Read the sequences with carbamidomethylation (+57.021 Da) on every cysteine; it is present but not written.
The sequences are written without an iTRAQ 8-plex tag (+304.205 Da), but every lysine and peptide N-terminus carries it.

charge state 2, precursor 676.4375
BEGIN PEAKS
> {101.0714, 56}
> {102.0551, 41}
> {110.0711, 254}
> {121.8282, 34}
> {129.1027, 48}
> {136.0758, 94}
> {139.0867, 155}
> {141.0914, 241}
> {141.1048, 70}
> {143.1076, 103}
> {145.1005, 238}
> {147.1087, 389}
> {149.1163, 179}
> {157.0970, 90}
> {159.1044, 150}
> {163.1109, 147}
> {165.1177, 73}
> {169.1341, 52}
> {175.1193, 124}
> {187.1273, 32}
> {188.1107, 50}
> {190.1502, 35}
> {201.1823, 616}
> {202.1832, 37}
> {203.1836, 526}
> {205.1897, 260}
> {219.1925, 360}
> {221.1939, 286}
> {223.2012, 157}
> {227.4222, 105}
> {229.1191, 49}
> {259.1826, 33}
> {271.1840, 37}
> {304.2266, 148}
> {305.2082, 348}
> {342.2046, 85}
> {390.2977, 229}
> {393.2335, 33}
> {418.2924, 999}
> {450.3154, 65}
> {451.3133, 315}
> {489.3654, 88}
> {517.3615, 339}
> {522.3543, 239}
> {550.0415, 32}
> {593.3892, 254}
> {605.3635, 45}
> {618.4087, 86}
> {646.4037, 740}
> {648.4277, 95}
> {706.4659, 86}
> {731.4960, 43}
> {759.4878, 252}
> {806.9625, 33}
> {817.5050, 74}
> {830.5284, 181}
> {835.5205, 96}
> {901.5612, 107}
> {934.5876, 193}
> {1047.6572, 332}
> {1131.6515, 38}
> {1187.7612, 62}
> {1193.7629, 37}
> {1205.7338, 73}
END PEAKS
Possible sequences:
1) LVEIAAK - 99%
Mods: only the fixed ones
Molecular formula: C48[13C]14H110N14[15N]2O16
Theoretical neutral mass: 1350.8696 Da
Precursor mass error: -6.8 ppm
Explained intensity: 43%
Residues whose order the peaks leave open: none
Peak identities: 102.0551: Imm-E, 305.2082: cleaved tag, 390.2977: a1, 418.2924: b1, 451.3133: y1, 489.3654: a2, 517.3615: b2, 522.3543: y2, 593.3892: y3, 618.4087: a3, 646.4037: b3, 706.4659: y4, 731.4960: a4, 759.4878: b4, 817.5050: y5-H2O, 830.5284: b5, 835.5205: y5, 901.5612: b6, 934.5876: y6

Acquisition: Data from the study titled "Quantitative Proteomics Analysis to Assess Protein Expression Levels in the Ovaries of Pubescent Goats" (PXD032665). The sample comes from Capra hircus. Sample details: strain: Anhui white goat; material: ovary; itraq mix: prepubertal and pubertal ovaries. Digested with trypsin. Instrument for these spectra: Q Exactive HF.